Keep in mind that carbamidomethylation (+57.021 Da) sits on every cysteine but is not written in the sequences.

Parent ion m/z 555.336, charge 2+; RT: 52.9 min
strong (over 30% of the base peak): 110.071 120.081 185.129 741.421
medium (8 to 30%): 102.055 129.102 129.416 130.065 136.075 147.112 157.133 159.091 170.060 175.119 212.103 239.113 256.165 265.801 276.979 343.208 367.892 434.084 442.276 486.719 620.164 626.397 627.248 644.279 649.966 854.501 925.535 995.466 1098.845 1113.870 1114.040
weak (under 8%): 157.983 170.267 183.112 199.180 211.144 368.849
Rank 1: LAALDALVPAR
Certainty: 99%
Modified residues: none | Backbone bonds with an ion: 7 of 10 | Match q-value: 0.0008 | From protein: DNA ligase B (ligB, P9WNV5) | Position in protein: 319-329 | Species: Mycobacterium tuberculosis | Neutral mass: 1108.657 Da | Residues whose order the peaks leave open: L1-A2, A6-L7, P9-A10
Assignments: 157.133 a2; 175.119 y1; 185.129 b2; 256.165 b3; 343.208 y3; 442.276 y4; 626.397 y6; 741.421 y7; 854.501 y8; 925.535 y9

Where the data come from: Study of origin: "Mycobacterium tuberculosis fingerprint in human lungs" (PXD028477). The study's record names Homo sapiens and Mycobacterium tuberculosis H37Rv. The sample: material: exhaled breath condensate; extract: total protein, trypsin digest. Proteolysis: trypsin. The instrument in this experiment was Q Exactive HF-X.